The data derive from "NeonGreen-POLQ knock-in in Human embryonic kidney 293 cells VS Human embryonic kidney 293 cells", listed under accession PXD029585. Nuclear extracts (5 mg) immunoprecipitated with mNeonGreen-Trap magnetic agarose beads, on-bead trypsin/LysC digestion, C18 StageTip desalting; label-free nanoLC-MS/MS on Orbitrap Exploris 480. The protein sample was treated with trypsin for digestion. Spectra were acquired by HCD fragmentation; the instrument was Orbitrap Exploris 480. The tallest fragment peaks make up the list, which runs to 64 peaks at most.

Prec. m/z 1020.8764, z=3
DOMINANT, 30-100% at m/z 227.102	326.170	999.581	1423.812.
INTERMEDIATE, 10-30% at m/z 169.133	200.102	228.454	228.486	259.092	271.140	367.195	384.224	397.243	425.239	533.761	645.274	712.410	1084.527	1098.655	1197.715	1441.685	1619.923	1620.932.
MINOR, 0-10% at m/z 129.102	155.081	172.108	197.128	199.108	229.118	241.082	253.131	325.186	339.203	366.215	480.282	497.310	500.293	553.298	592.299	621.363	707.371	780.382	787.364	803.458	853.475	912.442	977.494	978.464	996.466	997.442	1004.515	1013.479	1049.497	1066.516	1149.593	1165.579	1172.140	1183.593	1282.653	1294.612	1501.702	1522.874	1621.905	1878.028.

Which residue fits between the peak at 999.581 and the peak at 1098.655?
Here the gap is 99.074, a match for valine (V) with its residue mass of 99.068.

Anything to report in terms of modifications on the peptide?
Negative.

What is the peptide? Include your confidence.
QAALLGNEDTAVEEPVPEVVPVQVETAKK, probability 0.99

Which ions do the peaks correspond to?
y9 999.58; y13 1423.81; EPV internal 326.17; EP internal 227.10; y13^2+ 712.41; y15 13C 1620.93; VPEV internal 425.24; y15 1619.92; y10 1098.66; PV-CO internal 169.13; b3 271.14; b11 1084.53; b2 200.10; y11 1197.72; b4 384.22; b4-NH3 367.20; b14 1441.69; EE internal 259.09; y1-H2O 129.10; b11-H2O 1066.52; VE internal 229.12; y9^2+ 500.29; EP-CO internal 199.11; a2 172.11; b12 1183.59; PV internal 197.13; b5-NH3 480.28; y7 803.46; b10 1013.48; PVQ internal 325.19; b8-NH3 780.38; b12-H2O 1165.58; y24^2+ 1282.65; y17 1878.03; EE-H2O internal 241.08; b13-H2O 1294.61; y14 1522.87; PVQVE internal 553.30; b5 497.31; b4-H2O 366.22; b9 912.44; b10-NH3 996.47; PVPEVV internal 621.36; b3-H2O 253.13

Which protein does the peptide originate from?
Bromodomain-containing protein 9 (BRD9, Q9H8M2), residues 240 to 268.

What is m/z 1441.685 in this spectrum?
Assignment for m/z 1441.685: b14, i.e. the first 14 residues (QAALLGNEDTAVEE), charge 1+.

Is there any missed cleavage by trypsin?
The sequence shows 1: after K28.